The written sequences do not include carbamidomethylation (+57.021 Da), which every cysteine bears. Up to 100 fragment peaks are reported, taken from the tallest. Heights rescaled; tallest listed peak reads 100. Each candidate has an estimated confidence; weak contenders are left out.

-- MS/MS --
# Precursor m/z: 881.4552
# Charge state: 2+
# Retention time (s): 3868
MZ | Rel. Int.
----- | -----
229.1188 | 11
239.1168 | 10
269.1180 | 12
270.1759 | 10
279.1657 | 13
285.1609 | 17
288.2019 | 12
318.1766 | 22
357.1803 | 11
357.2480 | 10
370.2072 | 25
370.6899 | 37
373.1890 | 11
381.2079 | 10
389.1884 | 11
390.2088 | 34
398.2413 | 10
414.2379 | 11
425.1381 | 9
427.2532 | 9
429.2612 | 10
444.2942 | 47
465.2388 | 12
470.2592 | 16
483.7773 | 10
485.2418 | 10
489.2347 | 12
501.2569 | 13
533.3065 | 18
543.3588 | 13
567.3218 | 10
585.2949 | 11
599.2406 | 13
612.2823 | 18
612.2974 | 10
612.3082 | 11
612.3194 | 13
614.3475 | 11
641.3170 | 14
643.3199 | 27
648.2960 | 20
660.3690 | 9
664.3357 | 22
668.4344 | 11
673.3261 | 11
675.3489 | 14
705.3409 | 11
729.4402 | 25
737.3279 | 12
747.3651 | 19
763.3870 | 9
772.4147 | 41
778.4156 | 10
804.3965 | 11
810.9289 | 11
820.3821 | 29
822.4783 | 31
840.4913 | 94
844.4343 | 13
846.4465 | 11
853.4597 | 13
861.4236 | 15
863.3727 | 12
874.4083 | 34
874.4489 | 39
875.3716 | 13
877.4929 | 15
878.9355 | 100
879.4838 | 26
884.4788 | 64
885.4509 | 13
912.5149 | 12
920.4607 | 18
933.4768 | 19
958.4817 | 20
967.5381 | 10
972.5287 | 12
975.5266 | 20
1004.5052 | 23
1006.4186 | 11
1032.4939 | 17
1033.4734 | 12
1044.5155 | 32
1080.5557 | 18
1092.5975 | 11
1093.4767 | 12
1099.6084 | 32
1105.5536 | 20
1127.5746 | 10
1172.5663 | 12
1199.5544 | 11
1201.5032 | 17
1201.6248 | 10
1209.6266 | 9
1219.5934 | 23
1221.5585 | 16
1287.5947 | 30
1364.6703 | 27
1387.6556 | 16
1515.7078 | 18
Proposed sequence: VNALYNDGWWVGVIR
Reliability: 90%
Elemental formula: C83H120N22O21 | Calculated monoisotopic mass: 1760.8998 Da | Intensity explained: 11%
Explained peaks: 285.16 [b3], 288.20 [y2], 381.21 [b4-NH3], 398.24 [b4], 444.29 [y4], 543.36 [y5], 675.35 [b6], 729.44 [y6], 972.53 [y8], 1033.47 [b9], 1201.62 [y10], 1364.67 [y11]
Likely also present: THGYLAPIIDQLTNTALDSEVTNR, charge 3, m/z 881.45; its peaks: 390.21 [y3], 643.32 [b6], 820.38 [y7], 853.46 [b8], 1004.51 [y9], 1105.55 [y10], 1209.63 [b11], 1219.59 [y11]

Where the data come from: The sample was sourced from Arabidopsis thaliana. The sample: extract: IgG bead affinity purification, in-gel tryptic digest. Cleaved with trypsin. Tandem mass spectra were obtained on maXis.